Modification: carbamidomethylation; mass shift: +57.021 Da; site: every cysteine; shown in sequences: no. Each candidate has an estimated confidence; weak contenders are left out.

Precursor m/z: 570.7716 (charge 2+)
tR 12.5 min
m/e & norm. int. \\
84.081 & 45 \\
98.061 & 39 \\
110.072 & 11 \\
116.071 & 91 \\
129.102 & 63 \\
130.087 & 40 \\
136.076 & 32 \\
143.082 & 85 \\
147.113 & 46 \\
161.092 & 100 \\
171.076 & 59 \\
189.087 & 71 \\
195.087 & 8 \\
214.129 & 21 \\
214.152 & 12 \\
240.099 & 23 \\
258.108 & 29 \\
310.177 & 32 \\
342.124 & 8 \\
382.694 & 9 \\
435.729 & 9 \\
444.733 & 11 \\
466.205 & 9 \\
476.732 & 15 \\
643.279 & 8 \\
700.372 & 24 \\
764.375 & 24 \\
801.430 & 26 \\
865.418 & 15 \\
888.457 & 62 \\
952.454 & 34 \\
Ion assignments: [(147.113, "y1"), (310.177, "y2"), (764.375, "y6"), (382.694, "y6++"), (865.418, "y7"), (952.454, "y8"), (476.732, "y8++"), (189.087, "b2"), (129.102, "y1-H2O"), (130.087, "y1-NH3"), (801.430, "y7-CH4SO"), (888.457, "y8-CH4SO"), (444.733, "y8-CH4SO++"), (171.076, "b2-H2O"), (258.108, "b3-H2O"), (161.092, "a2"), (195.087, "int(GH)"), (342.124, "int(GHM[Oxidation])"), (84.081, "Imm-K-NH3"), (110.072, "Imm-H"), (136.076, "Imm-Y")]
Proposed sequence: STSTGHM[Oxidation]IYK - 99%
PTMs: oxidation on M7
Calculated monoisotopic mass: 1139.5281 Da
Precursor mass error: +0.5 ppm
Bonds covered: 5 of 9
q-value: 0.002
Order taken from the database: S1-T2, G5-I8

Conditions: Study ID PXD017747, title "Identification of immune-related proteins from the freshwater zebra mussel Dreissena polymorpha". The sample is from Dreissena polymorpha. Proteins were digested with trypsin. Source instrument: Q Exactive HF.